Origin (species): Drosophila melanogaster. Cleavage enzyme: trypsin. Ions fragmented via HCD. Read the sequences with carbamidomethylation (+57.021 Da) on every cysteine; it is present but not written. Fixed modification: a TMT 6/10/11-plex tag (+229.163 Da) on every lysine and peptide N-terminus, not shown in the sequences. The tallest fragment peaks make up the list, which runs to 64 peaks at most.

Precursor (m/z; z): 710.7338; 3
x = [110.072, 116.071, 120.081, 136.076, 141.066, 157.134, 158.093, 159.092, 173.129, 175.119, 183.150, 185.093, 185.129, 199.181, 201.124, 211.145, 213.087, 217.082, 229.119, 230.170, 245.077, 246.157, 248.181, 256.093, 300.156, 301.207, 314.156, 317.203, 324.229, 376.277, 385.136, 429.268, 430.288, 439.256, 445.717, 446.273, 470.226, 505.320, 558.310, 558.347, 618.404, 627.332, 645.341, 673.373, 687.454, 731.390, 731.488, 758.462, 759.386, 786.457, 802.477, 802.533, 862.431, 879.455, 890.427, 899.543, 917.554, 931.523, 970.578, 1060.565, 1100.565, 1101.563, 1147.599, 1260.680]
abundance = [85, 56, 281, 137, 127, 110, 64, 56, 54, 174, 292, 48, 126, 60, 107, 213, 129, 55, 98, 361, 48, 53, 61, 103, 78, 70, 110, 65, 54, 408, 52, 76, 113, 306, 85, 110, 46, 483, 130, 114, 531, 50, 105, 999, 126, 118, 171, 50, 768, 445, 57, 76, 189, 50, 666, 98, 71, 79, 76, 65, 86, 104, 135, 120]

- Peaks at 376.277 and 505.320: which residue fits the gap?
  A difference of 129.043 is observed; it matches glutamate (E), residue mass 129.043.

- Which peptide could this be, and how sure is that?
  #1 AQESNMPLLDAILEK, 0.99

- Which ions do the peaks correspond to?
  whole tag (230.170) | internal-LDA (300.156) | b1 (301.207) | internal-PLL (324.229) | y1 (376.277) | b2 (429.268) | internal-PLLD (439.256) | y2 (505.320) | b3 (558.310) | y3 (618.404) | b4-H2O (627.332) | b4 (645.341) | a5 (731.390) | y4 (731.488) | b5 (759.386) | y5 (802.533) | a6 (862.431) | b6 (890.427) | y6-H2O (899.543) | y6 (917.554) | b8 (1100.565) | b8 M+1 (1101.563)

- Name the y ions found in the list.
  y1, y2, y3, y4, y5 and y6.